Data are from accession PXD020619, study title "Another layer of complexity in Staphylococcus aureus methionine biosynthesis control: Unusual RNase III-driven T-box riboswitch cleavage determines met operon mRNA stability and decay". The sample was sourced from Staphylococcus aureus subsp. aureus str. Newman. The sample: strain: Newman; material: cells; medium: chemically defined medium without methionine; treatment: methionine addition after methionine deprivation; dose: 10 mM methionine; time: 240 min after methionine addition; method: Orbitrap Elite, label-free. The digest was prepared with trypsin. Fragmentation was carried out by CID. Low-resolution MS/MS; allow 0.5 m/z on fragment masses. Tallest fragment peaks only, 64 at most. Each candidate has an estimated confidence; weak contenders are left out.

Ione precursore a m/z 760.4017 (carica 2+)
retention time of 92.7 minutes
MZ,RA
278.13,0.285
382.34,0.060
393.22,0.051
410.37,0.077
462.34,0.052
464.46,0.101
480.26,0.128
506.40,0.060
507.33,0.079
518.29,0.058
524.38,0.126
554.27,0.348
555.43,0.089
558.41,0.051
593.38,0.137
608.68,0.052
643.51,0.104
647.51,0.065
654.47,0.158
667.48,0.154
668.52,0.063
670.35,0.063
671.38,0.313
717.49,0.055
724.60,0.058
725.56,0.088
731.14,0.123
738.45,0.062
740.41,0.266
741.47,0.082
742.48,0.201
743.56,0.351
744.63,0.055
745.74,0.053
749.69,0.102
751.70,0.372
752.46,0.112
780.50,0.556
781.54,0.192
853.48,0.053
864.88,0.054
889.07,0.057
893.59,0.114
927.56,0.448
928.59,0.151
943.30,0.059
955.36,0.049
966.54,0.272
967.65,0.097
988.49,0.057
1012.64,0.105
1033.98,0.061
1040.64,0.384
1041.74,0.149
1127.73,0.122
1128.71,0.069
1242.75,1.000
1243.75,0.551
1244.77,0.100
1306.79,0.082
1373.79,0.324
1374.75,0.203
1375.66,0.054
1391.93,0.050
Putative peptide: [+57.0215]-RPQDLIFLSDMK
Match probability: 0.75
Runners-up: RPQD[+57.0215]LIFLSDMK 0.10
Protein: Aconitate hydratase A (acnA, P63433)
Protein positions: 380-391
Organism: Staphylococcus aureus
Interpreted peaks under the best match: b10 (1242.75); b6 (780.50); b10+i (1243.75); b7 (927.56); b8 (1040.64); p-H2O^2 (751.70); b4 (554.27); b11 (1373.79); y2 (278.13); y8 (966.54); y6 (740.41); b11+i (1374.75); b6+i (781.54); b5 (667.48); b7+i (928.59); b8+i (1041.74); y5 (593.38); y4 (480.26); b9 (1127.73); a8 (1012.64); b7^2 (464.46); y8+i (967.65); b4+i (555.43); y6+i (741.47); y11 (1306.79); b9+i (1128.71); b5+i (668.52); y7 (853.48); y4-H2O (462.34); y3 (393.22)